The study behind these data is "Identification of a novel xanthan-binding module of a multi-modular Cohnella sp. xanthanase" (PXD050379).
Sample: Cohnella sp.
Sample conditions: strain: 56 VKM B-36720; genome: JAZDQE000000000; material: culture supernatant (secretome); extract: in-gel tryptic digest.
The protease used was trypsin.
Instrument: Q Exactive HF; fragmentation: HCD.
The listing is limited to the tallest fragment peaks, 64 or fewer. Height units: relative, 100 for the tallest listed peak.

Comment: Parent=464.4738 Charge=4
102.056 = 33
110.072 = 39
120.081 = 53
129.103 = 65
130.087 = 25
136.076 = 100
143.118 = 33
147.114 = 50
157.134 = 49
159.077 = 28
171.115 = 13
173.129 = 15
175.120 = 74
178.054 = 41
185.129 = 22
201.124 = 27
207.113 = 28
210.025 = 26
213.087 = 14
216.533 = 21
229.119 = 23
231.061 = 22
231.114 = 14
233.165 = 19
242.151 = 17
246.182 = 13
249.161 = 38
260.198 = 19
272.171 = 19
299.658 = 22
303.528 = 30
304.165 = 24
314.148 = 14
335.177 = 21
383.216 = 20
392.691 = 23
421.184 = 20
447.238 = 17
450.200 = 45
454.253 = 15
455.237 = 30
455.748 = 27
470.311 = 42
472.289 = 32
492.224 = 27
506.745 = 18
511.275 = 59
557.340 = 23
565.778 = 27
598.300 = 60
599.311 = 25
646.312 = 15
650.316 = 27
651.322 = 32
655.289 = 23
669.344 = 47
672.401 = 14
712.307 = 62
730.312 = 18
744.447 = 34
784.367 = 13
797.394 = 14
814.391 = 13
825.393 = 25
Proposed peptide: ETAHAYGILDDASGAAHR (near certain)
PTMs: none; Molecular formula: C78H119N25O28; Calculated monoisotopic mass: 1853.8656 Da; Precursor mass error: +0.2 ppm; Intensity explained: 50%; Observed mass: 1853.866 Da; Order taken from the database: E1-G7, A16-H17
Peak identities:
175.120,y1
383.216,y3
454.253,y4
511.275,y5
598.300,y6
299.658,y6++
669.344,y7
335.177,y7++
784.367,y8
392.691,y8++
450.200,y9++
506.745,y10++
730.312,b7
651.322,y7-H2O
213.087,b2-H2O
421.184,b4-H2O
492.224,b5-H2O
655.289,b6-H2O
712.307,b7-H2O
825.393,b8-H2O
102.056,a1
143.118,int GI-CO
159.077,int AS
171.115,int GI
201.124,int LD-CO
229.119,int LD
231.061,int DD
110.072,H immonium
136.076,Y immonium